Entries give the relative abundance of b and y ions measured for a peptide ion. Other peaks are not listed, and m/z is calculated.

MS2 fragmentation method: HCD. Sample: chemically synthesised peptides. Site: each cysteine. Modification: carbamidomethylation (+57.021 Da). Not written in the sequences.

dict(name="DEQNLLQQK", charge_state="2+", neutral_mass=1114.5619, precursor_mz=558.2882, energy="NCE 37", mz=[147.113,245.077,275.171,315.203,373.135,403.230,487.178,516.314,600.262,629.398,713.346,743.441,871.500], abundance=[419,744,628,23,267,453,221,1000,221,442,12,500,163], annotation=["y1","b2","y2","y5++","b3","y3","b4","y4","b5","y5","b6","y6","y7"])

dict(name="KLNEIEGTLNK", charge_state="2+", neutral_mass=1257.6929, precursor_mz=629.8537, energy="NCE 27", mz=[147.113,242.186,261.156,374.240,485.272,532.309,598.356,661.352,727.398,774.436,885.468,903.478,998.552,1017.521,1112.595,1130.605], abundance=[200,120,310,90,60,240,150,320,160,260,230,130,310,1000,270,670], annotation=["y1","b2","y2","y3","b4","y5","b5","y6","b6","y7","b8","y8","b9","y9","b10","y10"])

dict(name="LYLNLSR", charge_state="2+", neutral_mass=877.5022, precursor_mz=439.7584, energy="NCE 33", mz=[175.119,262.151,277.155,375.235,489.278,602.362,765.425], abundance=[130,50,150,80,340,1000,360], annotation=["y1","y2","b2","y3","y4","y5","y6"])

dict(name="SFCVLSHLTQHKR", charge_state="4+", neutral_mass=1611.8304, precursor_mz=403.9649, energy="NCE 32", mz=[175.119,220.640,235.108,284.669,303.214,307.179,335.193,336.190,373.884,391.735,395.138,406.907,440.273,460.265,503.781,509.273,560.323,568.331,609.857,669.379,689.872,782.463,919.522,1006.554], abundance=[711,79,105,26,224,66,118,53,53,171,39,26,197,737,843,26,724,263,184,1000,53,697,66,132], annotation=["y1","y3++","b2","y4++","y2","y7+++","y5++","y8+++","y9+++","y6++","b3","y10+++","y3","y7++","y8++","y12+++","y9++","y4","y10++","y5","y11++","y6","y7","y8"])

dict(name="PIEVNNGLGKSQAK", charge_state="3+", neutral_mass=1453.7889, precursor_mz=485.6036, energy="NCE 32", mz=[147.113,211.144,218.150,281.171,309.682,340.187,346.208,366.224,394.735,433.241,439.255,451.756,508.778,553.298,555.301,558.312,561.336,618.357,622.833,667.341,679.375,724.362,731.441,788.462,902.505,1016.548,1115.617], abundance=[210,290,180,20,90,260,60,50,80,430,170,100,290,230,20,350,100,1000,660,30,410,100,200,260,160,190,60], annotation=["y1","b2","y2","y5++","y6++","b3","y3","y7++","y8++","y4","b4","y9++","y10++","b5","b11++","y11++","y5","y6","y12++","b6","y13++","b7","y7","y8","y9","y10","y11"])

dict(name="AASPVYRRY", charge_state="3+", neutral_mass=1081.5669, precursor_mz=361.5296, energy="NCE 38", mz=[143.081,182.081,230.114,247.645,329.177,338.182,378.711,426.235,427.238,470.754,494.283,506.272,657.347,756.415,853.468], abundance=[642,57,38,94,132,283,302,38,1000,830,132,453,94,76,94], annotation=["b2","y1","b3","y3++","y4++","y2","y5++","b5","y6++","y7++","y3","y8++","y4","y5","y6"])

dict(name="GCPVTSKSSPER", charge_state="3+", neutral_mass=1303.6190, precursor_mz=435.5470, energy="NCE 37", mz=[175.119,218.059,304.162,352.190,395.706,401.214,446.230,488.246,495.764,544.291,575.278,703.373,790.405,891.453,990.521], abundance=[370,300,20,100,120,270,270,280,120,130,910,330,460,1000,180], annotation=["y1","b2","y2","y6++","y7++","y3","y8++","y4","y9++","y10++","y5","y6","y7","y8","y9"])

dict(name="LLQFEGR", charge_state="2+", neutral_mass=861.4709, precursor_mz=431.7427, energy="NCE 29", mz=[175.119,227.175,232.140,318.659,355.234,361.183,375.201,508.251,636.310,749.394], abundance=[40,230,290,50,50,150,40,580,1000,180], annotation=["y1","b2","y2","y5++","b3","y3","y6++","y4","y5","y6"])

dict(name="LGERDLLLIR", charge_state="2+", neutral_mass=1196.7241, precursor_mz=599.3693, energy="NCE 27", mz=[175.119,288.203,401.287,449.795,455.771,456.257,512.313,514.371,571.283,627.455,684.367,742.482,797.452,910.536,1023.620], abundance=[1000,70,60,590,150,110,50,80,950,680,70,190,220,390,730], annotation=["y1","y2","y3","y7++","b8++","b4","b9++","y4","b5","y5","b6","y6","b7","b8","b9"])

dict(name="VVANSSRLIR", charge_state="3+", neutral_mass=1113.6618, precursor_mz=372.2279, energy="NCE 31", mz=[175.119,199.144,279.198,288.203,366.230,401.287,423.251,458.770,508.304], abundance=[170,50,10,30,20,30,70,1000,560], annotation=["y1","b2","y4++","y2","y6++","y3","y7++","y8++","y9++"])

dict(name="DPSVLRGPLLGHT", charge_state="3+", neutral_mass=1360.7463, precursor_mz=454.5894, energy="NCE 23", mz=[120.066,213.087,257.124,300.119,314.146,319.187,334.690,347.698,399.187,425.748,427.230,468.269,482.290,524.811,531.825,540.314,575.341,621.851,623.867,694.388], abundance=[10,200,10,70,40,20,30,20,20,90,60,10,540,20,250,20,1000,10,40,30], annotation=["y1","b2","y2","b3","y3","y6++","b6++","y7++","b4","y8++","y4","b9++","y9++","b10++","y10++","y5","y11++","b12++","y12++","y7"])

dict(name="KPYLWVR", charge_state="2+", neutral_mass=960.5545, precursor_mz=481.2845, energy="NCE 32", mz=[175.119,226.155,274.187,389.218,417.237,460.267,573.351,736.414,833.467], abundance=[80,50,20,10,160,110,220,370,1000], annotation=["y1","b2","y2","b3","y6++","y3","y4","y5","y6"])